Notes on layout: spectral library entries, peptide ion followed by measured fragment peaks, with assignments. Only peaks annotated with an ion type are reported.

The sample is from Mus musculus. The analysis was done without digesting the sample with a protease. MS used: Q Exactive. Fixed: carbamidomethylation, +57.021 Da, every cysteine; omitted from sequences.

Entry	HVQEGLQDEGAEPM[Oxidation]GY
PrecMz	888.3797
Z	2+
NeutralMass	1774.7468
    110.069;4 imm. H
    136.073;3 imm. Y
    182.080;2 y1
    205.063;3 int M[Oxidation]G
    209.139;3 a2
    227.101;4 int EP
    228.133;2 int VQ
    237.133;4 b2
    244.091;2 int QD
    245.094;37 int PM[Oxidation]
    302.117;8 int PM[Oxidation]G
    322.139;2 y3-CH4SO
    347.180;6 b3-H2O
    365.187;2 b3
    386.136;12 y3
    419.191;16 y4-CH4SO
    465.177;4 y4-H2O
    483.189;100 y4
    494.233;6 b4
    548.231;7 y5-CH4SO
    551.251;4 b5
    612.234;3 y5
    664.337;9 b6
    774.382;3 b7-H2O
    792.398;10 b7
    907.422;11 b8
    1036.468;9 b9
    1093.488;7 b10
    1136.531;2 a11
    1146.513;2 b11-H2O
    1164.524;16 b11
    1275.554;4 b12-H2O
    1276.547;6 b12-NH3
    1293.572;60 b12
//
How sure: 99%

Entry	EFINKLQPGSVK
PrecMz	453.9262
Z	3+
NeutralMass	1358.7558
    102.055;13 a1
    120.081;61 imm. F
    129.102;100 y1-H2O
    130.086;11 y1-NH3
    147.112;18 y1
    187.107;5 y4-NH3(2+)
    224.102;5 int PGS-H2O
    242.113;10 int PGS
    246.180;5 y2
    249.123;18 a2
    259.107;6 b2-H2O
    339.202;9 int LQP
    356.230;8 int INK
    390.233;10 y4
    484.287;5 int NKLQ
    487.288;87 y5
    542.333;5 y10(2+)
    597.331;7 y6-H2O
    598.315;16 y6-NH3
    615.347;10 y6
    727.415;15 b6-H2O
    728.424;25 y7
    856.517;14 y8
    953.543;12 y9-NH3
    970.573;29 y9
//
How sure: 99%

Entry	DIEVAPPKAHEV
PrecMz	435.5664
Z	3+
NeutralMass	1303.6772
    102.055;12 imm. E
    110.071;18 imm. H
    201.123;100 a2
    211.106;6 b2-H2O
    229.117;26 b2
    282.144;3 int EVA-H2O
    300.154;3 int EVA
    380.206;3 y7-H2O(2+)
    384.185;3 y3
    455.222;2 y4
    528.276;4 b5
    529.786;6 b10(2+)
    563.289;5 int PKAHE
    565.303;2 y5-H2O
    660.344;12 int PPKAHE
    680.371;20 y6
    777.418;67 y7
    848.459;15 y8
    1076.564;8 y10
//
How sure: 99%

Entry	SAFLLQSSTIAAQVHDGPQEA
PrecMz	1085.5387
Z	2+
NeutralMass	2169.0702
    110.071;9 imm. H
    120.080;50 imm. F
    155.080;4 int GP
    159.075;7 b2
    198.086;3 int QS-H2O
    199.179;4 int LL-CO
    216.096;6 int QS
    227.174;6 int LL
    233.163;8 int FL-CO
    242.148;10 int LQ
    261.158;16 int FL
    288.132;8 b3-H2O
    306.142;100 b3
    329.180;6 int LQS
    332.193;7 int AFL
    355.230;4 int LLQ
    391.230;20 a4
    401.215;27 b4-H2O
    419.225;68 b4
    444.205;8 y4
    501.227;6 y5
    504.315;14 a5
    514.300;17 b5-H2O
    532.310;34 b5
    660.368;10 b6
    729.385;8 b7-H2O
    747.399;15 b7
    753.308;63 y7
    834.372;4 y8-H2O
    852.376;31 y8
    917.466;5 b9-H2O
    962.424;12 y9-H2O
    963.414;20 y9-NH3
    980.432;20 y9
    1033.459;17 y10-H2O
    1051.472;59 y10
    1104.495;7 y11-H2O
    1122.510;92 y11
    1235.587;33 y12
    1336.640;14 y13
    1423.670;29 y14
    1492.678;4 y15-H2O
    1510.701;48 y15
    1621.737;11 y16-NH3
    1638.762;10 y16
    1751.846;6 y17
//
How sure: 99%

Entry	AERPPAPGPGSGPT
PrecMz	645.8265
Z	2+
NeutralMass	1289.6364
    102.055;12 y1-H2O
    173.092;10 a2
    217.117;84 y2
    256.128;25 y3-H2O
    274.140;22 y3
    357.186;32 b3
    497.232;8 y6-H2O
    515.245;27 y6
    572.273;10 y7
    594.335;32 a6
    622.328;100 b6
    669.317;67 y8
    776.400;27 b8
    930.470;16 b10
    934.461;16 y11
    989.509;12 a11
    1017.504;36 b11
    1046.532;13 a12
    1056.509;8 b12-H2O
    1074.529;53 b12
//
How sure: 99%